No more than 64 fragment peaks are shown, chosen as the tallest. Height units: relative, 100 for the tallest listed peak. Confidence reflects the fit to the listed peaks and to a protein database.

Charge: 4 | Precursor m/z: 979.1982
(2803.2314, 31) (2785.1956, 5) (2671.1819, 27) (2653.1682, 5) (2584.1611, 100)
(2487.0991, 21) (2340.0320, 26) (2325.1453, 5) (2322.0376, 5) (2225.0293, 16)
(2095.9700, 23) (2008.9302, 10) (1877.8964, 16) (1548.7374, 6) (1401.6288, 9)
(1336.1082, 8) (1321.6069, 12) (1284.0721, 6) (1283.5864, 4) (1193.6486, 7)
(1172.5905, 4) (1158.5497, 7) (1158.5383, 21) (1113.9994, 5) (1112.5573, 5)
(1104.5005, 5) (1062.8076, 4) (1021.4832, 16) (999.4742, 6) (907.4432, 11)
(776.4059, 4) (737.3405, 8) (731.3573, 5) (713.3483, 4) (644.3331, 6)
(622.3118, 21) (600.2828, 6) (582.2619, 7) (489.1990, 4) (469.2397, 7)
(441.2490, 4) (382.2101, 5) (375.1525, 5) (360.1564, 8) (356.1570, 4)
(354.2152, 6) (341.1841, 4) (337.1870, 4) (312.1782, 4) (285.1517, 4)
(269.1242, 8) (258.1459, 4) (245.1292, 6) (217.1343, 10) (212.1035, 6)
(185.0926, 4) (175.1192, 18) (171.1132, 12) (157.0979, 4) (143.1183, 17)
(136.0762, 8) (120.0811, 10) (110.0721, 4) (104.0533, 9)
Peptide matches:
1. GLSTADVSPNGIMSPFDESMTS[Formyl]LNLYHNGIDFYHR (0.60)
2. GLSTADVSPNGIMSPFDESMT[Formyl]SLNLYHNGIDFYHR (0.25)
The peaks do not settle the modification site.
Protein: Aryl-phospho-beta-D-glucosidase BglH (bglH, P40740); Taxon: Bacillus subtilis; Measured neutral mass: 3912.764 Da
Identified fragments (first sequence):
104.0533: immonium M
110.0721: immonium H
120.0811: immonium F
136.0762: immonium Y
143.1183: a(2)
157.0979: internal-SP-CO
171.1132: b(2)
175.1192: y(1)
185.0926: internal-SP
212.1035: internal-PN
217.1343: internal-PF-CO
245.1292: internal-PF
258.1459: b(3)
269.1242: internal-PNG
312.1782: y(2)
341.1841: b(4)-H2O
356.1570: internal-SPNG
360.1564: internal-PFD
375.1525: internal-STAD
382.2101: internal-PNGI
489.1990: internal-PFDE
600.2828: internal-PNGIMS
622.3118: y(4)
644.3331: b(7)
713.3483: b(8)-H2O
731.3573: b(8)
737.3405: y(5)
907.4432: y(7)
999.4742: b(11)
1021.4832: y(8)
1104.5005: y(18)-NH3^2+
1112.5573: b(12)
1158.5383: y(9)
1283.5864: y(21)-H2O^2+
1284.0721: y(21)-NH3^2+
1321.6069: y(10)
1336.1082: y(22)^2+
1401.6288: y(23)^2+
1548.7374: y(12)
1877.8964: y(15)
2008.9302: y(16)
2095.9700: y(17)
2225.0293: y(18)
2322.0376: y(19)-H2O
2340.0320: y(19)
2487.0991: y(20)
2584.1611: y(21)
2653.1682: y(22)-H2O
2671.1819: y(22)
2785.1956: y(23)-NH3

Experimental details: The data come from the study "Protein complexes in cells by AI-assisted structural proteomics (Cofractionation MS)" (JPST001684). Species: Bacillus subtilis subsp. subtilis str. 168. Digestion enzyme: trypsin. The spectra were recorded on Q Exactive.